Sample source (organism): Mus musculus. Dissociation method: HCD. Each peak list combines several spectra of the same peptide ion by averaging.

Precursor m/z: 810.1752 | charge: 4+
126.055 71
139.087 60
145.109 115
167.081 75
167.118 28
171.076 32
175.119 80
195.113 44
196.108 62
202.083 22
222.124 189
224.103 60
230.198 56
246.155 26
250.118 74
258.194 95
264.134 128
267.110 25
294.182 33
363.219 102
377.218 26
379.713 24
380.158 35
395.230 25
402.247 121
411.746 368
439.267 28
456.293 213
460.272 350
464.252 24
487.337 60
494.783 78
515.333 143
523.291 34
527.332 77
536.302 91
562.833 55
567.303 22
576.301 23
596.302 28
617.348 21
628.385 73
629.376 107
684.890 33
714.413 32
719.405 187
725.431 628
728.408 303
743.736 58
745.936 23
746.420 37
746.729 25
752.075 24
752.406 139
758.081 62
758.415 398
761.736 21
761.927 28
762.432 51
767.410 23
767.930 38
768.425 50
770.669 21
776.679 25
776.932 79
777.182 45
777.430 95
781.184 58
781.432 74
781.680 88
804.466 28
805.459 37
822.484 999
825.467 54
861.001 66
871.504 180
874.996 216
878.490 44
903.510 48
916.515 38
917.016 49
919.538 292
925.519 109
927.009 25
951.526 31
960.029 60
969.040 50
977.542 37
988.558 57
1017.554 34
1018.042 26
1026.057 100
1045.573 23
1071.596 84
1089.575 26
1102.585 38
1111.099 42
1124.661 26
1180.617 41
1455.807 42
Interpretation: [iTRAQ4plex]-LSGINEIPRPFSPPVTSNTS[Phospho]PPPTAPLAR [firm]
Modifications: an iTRAQ 4-plex tag on the N-terminus and phosphorylation on S20
Theoretical neutral mass: 3236.6717 Da
Cleavages seen: 23 of 28
Source protein: F-BAR domain only protein 2 (Fcho2, Q3UQN2)
Position in protein: 476-504
Assignments:
145.109,cleaved tag
167.118,int PP-CO
175.119,y1
195.113,int PP
202.083,int SN
230.198,a1
246.155,y2
258.194,b1
294.182,int PPV
363.219,y7 2+
395.230,int PPVT
402.247,b3
411.746,y8 2+
439.267,y4-NH3
456.293,y4
460.272,y9 2+
464.252,int PPPTA
487.337,a4
494.783,y10-H3PO4 2+
515.333,b4
527.332,y5
562.833,b9 2+
596.302,int PPVTSN
628.385,y6
629.376,b5
684.890,b11 2+
719.405,b12-H2O 2+
725.431,y7
728.408,b12 2+
758.415,b6
767.930,b13-H2O 2+
768.425,b13-NH3 2+
776.932,b13 2+
777.430,b13 2+ isotope
804.466,y8-H2O
805.459,y8-NH3
822.484,y8
825.467,b14 2+
871.504,b7
874.996,b15 2+
916.515,b16-H2O 2+
917.016,b16-H2O 2+ isotope
919.538,y9
925.519,b16 2+
951.526,b8-NH3
960.029,b17-H2O 2+
969.040,b17 2+
988.558,y10-H3PO4
1026.057,b18 2+
1111.099,b20-H3PO4 2+
1124.661,b9
1455.807,b12